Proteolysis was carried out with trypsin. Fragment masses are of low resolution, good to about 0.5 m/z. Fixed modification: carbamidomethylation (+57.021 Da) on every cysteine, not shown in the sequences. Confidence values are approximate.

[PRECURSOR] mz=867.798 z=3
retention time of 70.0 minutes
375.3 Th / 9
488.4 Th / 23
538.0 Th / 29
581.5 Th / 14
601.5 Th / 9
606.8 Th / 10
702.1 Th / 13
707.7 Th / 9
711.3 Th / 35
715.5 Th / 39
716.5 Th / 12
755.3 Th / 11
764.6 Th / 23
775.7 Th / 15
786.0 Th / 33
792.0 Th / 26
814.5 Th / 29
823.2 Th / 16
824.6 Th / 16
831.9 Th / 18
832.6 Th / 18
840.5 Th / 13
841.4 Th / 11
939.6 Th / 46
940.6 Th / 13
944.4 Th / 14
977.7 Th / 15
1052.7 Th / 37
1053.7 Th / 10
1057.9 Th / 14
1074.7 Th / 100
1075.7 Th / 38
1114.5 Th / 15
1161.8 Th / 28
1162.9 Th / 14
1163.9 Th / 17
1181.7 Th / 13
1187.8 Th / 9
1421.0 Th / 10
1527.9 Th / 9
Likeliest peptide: LDPSKDALVIEGSDSPYVNILVSR[Methyl]
Certainty: 85%
Competing matches: something else - 15%
PTMs: methylation on R24 | Formula: C115H189N29O39 | Backbone bonds with an ion: 14 of 23 | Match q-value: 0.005 | Residues the ladder does not order: L1-D2, P3-L8, G12-D14, S23-R24
Matched peaks: 375.3 (y3) | 488.4 (y4) | 601.5 (y5) | 715.5 (y6) | 814.5 (y7) | 977.7 (y8) | 1074.7 (y9) | 538.0 (y9(2+)) | 1161.8 (y10) | 581.5 (y10(2+)) | 711.3 (y13(2+)) | 775.7 (y14(2+)) | 831.9 (y15(2+)) | 792.0 (y22(3+)) | 840.5 (b8) | 939.6 (b9) | 1052.7 (b10) | 1181.7 (b11) | 1527.9 (b15) | 764.6 (b15(2+)) | 944.4 (b18(2+)) | 1057.9 (b20(2+)) | 1114.5 (b21(2+)) | 1163.9 (b22(2+)) | 702.1 (y13-18(2+)) | 823.2 (y15-18(2+)) | 716.5 (y6 13C) | 940.6 (b9 13C) | 1053.7 (b10 13C) | 1075.7 (y9 13C) | 1162.9 (y10 13C)